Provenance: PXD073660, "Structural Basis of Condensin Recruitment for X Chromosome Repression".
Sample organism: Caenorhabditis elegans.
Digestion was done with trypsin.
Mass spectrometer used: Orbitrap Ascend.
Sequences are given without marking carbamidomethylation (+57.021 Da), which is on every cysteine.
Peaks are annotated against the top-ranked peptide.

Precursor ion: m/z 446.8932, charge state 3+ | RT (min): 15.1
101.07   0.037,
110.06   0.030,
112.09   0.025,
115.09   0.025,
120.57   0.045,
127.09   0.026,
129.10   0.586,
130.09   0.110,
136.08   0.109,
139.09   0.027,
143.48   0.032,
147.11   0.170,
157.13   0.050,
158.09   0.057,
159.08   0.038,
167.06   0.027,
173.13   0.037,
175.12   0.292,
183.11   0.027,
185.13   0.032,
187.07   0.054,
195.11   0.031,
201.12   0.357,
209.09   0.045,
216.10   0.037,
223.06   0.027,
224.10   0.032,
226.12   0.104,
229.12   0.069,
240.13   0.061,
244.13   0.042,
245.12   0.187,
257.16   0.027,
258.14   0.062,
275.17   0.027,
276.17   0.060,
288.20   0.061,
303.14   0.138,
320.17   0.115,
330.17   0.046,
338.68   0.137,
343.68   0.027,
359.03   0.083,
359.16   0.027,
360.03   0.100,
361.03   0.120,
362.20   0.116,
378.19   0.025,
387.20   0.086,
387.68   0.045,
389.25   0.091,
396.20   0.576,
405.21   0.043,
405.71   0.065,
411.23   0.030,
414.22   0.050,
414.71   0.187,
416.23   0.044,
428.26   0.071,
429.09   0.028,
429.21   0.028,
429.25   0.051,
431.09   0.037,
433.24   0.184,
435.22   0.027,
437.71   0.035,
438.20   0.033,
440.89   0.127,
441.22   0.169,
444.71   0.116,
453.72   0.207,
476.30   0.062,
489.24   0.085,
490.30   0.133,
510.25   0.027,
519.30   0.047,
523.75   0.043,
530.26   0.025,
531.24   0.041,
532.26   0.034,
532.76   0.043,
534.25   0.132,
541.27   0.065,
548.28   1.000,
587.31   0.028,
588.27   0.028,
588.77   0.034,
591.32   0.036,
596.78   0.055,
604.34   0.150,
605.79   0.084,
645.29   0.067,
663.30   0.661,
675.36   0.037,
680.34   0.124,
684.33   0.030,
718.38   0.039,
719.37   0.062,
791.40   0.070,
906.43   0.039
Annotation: {"b4+": 548.28, "b5+": 663.30, "y1-H2O+": 129.10, "internal ID-CO": 201.12, "b7++": 453.72, "y4+": 433.24, "y1+": 147.11, "precursor-H2O+++ isotope": 441.22, "b2-NH3+": 303.14, "y6++": 338.68, "precursor-H2O+++": 440.89, "b7-H2O++": 444.71, "y3+": 362.20, "b2+": 320.17, "y1-NH3+": 130.09, "Imm-Y": 136.08, "b6-H2O++": 387.20, "b8++": 489.24, "b6+": 791.40, "internal ID": 229.12, "y2-NH3+": 258.14, "b10++": 596.78, "internal DA": 187.07, "y6-NH3++": 330.17, "y7-NH3++": 387.68, "b3-NH3+": 416.23, "b9-H2O++": 523.75, "b9++": 532.76, "internal DK": 244.13, "y5-NH3+": 531.24, "b7+": 906.43, "internal AS": 159.08, "internal SQ": 216.10, "Imm-Q": 101.07, "b10-NH3++ isotope": 588.77, "b10-NH3++": 588.27, "y2-H2O+": 257.16, "y2+": 275.17, "internal DDK": 359.16, "y5-H2O+": 530.26, "Imm-R-NH3": 112.09}
Match: YRIDDKDASQK (confidence 99%)
Modified residues: none | Elemental formula: C56H91N17O21 | Mass error: +0.2 ppm | Intensity explained: 56% | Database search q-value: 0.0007 | Protein: Chromosome condensation protein dpy-27 (dpy-27, P48996) | Location: 206-216 | Order taken from the database: Y1-R2, I3-D4